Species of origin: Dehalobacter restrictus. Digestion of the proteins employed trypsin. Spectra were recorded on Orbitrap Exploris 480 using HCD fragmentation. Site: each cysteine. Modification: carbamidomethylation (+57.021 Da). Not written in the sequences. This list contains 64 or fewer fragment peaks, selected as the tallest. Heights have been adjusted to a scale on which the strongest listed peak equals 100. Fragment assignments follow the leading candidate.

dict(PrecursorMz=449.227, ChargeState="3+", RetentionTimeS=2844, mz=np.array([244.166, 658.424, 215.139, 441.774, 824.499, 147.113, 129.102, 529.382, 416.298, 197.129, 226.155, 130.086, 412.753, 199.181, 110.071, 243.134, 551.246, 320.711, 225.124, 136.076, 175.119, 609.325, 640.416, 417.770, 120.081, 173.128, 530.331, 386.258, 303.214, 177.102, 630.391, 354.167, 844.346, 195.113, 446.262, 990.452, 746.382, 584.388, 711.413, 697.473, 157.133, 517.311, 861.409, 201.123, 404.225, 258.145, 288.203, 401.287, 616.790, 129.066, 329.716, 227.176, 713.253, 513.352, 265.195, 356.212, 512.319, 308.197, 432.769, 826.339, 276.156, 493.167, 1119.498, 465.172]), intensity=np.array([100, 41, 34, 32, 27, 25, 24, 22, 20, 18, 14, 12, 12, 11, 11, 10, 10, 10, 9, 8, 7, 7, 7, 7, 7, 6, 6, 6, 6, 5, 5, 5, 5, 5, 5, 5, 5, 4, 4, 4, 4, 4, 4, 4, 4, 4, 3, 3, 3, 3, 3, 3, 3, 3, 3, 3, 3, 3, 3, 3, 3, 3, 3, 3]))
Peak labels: y1 (147.113); y1-H2O (129.102); y1-NH3 (130.086); a2 (199.181); H immonium (110.071); y9-H2O²⁺ (551.246); Y immonium (136.076); y5 (609.325); y4 (446.262); y8 (990.452); y6 (746.382); y7 (861.409); y2-H2O (258.145); y10²⁺ (616.790); b2 (227.176); y2 (276.156); y9 (1119.498)
Peptide matches:
1. ILEEDHYGLEK (prob. 99%)
Modified residues: none | Molecular formula: C60H92N14O21 | Calculated mass: 1344.6561 Da | Explained intensity: 22% | Backbone bonds with an ion: 9 of 10 | Neutral mass: 1344.659 Da | Residues the ladder does not order: G8-L9
Likely also present: SLIAPLRK, charge 2, m/z 449.30; its peaks: b2 (201.123); y2 (303.214); y3 (416.298); y4 (513.352); y5 (584.388); y6 (697.473)